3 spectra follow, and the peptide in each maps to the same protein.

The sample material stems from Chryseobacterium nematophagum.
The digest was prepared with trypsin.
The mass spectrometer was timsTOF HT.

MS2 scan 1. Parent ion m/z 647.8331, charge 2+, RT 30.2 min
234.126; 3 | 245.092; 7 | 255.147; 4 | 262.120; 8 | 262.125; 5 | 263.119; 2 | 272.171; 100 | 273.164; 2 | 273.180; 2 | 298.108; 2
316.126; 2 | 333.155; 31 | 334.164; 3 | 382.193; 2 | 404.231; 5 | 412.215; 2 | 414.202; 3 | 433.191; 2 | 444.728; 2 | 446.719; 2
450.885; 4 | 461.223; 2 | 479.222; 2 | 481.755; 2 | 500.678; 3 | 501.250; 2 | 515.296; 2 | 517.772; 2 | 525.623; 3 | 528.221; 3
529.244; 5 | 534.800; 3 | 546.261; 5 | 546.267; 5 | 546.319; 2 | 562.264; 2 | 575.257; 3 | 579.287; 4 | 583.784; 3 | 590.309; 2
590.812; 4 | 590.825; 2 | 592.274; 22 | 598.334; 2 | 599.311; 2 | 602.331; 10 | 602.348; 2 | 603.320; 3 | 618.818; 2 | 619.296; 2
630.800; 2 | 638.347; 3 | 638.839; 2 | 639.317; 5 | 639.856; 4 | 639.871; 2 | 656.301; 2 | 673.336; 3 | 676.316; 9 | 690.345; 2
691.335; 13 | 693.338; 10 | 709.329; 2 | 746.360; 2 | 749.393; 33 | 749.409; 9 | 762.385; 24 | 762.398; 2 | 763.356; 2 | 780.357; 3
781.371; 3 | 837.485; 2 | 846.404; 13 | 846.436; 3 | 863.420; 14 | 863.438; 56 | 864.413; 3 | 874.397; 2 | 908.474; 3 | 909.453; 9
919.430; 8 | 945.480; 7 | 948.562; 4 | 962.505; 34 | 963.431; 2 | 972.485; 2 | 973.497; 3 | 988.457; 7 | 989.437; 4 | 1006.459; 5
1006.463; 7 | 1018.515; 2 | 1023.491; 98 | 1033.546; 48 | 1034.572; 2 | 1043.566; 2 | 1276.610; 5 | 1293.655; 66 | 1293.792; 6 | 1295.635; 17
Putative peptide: NFAVNFSKDPR
Certainty: 0.99
Peak annotations:
234.13 → a2
245.09 → b2-17
255.15 → y2-17
262.12 → b2
272.17 → y2
316.13 → b3-17
333.16 → b3
481.76 → y8^2+
515.30 → y4
529.24 → b5-17
546.27 → b5
590.81 → y10^2+
602.33 → y5
639.32 → precursor-17^2+
676.32 → b6-17
693.34 → b6
749.39 → y6
763.36 → b7-17
780.36 → b7
846.40 → y7-17
863.44 → y7
908.47 → b8
945.48 → y8-17
962.51 → y8
1006.46 → b9-17
1023.49 → b9
1033.55 → y9

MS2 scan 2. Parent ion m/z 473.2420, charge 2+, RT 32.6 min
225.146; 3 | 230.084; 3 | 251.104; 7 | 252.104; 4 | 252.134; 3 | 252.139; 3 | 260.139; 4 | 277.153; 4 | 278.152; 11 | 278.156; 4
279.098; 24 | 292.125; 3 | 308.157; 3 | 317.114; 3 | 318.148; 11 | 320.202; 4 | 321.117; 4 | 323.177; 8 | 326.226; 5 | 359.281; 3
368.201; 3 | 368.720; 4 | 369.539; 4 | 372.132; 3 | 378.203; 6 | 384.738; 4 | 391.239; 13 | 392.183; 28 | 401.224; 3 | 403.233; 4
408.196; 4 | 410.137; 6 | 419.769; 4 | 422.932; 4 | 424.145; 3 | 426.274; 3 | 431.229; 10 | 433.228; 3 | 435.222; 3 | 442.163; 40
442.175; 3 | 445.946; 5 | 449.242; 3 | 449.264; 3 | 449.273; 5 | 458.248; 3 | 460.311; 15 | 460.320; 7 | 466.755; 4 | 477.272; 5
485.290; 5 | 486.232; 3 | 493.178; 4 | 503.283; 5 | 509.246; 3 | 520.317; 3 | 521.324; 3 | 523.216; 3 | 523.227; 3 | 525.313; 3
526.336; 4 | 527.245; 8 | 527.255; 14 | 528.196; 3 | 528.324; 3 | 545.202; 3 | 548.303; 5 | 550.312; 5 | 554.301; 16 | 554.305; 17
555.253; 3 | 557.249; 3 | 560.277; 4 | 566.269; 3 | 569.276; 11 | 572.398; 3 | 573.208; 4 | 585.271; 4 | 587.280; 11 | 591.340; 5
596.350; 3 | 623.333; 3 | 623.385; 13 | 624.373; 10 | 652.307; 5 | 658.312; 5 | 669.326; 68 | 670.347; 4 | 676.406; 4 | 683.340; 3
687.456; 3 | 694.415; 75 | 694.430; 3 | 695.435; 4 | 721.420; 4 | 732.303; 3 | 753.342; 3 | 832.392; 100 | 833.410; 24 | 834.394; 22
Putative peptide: IYDYIMK
Certainty: 0.99
Peak annotations:
277.15 → b2
278.15 → y2
391.24 → y3
392.18 → b3
408.20 → internal YIM
442.16 → internal YDY
554.30 → y4
555.25 → b4
652.31 → y5-17
669.33 → y5
832.39 → y6

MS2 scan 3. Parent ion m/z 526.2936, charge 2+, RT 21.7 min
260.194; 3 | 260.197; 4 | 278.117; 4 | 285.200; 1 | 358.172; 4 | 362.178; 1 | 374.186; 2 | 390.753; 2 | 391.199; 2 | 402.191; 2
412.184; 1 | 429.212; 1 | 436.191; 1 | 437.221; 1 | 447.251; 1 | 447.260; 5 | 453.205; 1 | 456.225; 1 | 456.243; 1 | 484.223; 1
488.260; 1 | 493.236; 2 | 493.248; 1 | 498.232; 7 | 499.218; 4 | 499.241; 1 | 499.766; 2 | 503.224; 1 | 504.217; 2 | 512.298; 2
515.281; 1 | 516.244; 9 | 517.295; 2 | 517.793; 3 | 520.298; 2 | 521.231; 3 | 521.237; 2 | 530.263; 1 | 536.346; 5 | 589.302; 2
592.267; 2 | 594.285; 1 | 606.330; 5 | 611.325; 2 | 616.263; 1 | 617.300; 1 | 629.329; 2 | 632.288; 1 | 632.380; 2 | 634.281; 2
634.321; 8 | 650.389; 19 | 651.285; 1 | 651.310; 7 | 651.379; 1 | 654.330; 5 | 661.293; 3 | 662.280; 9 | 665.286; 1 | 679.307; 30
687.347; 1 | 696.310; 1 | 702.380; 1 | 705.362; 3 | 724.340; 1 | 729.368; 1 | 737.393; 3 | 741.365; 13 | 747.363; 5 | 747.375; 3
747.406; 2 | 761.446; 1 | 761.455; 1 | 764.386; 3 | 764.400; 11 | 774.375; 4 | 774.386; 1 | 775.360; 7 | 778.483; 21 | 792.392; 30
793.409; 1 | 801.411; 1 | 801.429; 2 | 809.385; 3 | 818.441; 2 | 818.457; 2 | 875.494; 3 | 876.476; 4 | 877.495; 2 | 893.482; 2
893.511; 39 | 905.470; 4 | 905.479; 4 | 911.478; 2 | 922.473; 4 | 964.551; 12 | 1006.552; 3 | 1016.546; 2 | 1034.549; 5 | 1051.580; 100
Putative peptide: SADKNYILK
Certainty: 0.99
Peak annotations:
260.20 → y2
358.17 → internal DKN
391.20 → internal NYI
429.21 → internal ADKN
447.26 → y7^2+
498.23 → b5-18
499.22 → b5-17
516.24 → b5
521.24 → internal DKNY
536.35 → y4
650.39 → y5
651.31 → a6
661.29 → b6-18
662.28 → b6-17
679.31 → b6
761.46 → y6-17
764.40 → a7
774.38 → b7-18
775.36 → b7-17
778.48 → y6
792.39 → b7
875.49 → y7-18
893.51 → y7
905.47 → b8
964.55 → y8
1051.58 → precursor

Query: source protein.
Type IV secretion system putative lipoprotein virB7 (bamD, A0A3M7TCI3).

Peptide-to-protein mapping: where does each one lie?
SADKNYILK (27-35), NFAVNFSKDPR (92-102), IYDYIMK (202-208).

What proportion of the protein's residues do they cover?
27 of 331 residues; coverage 8%.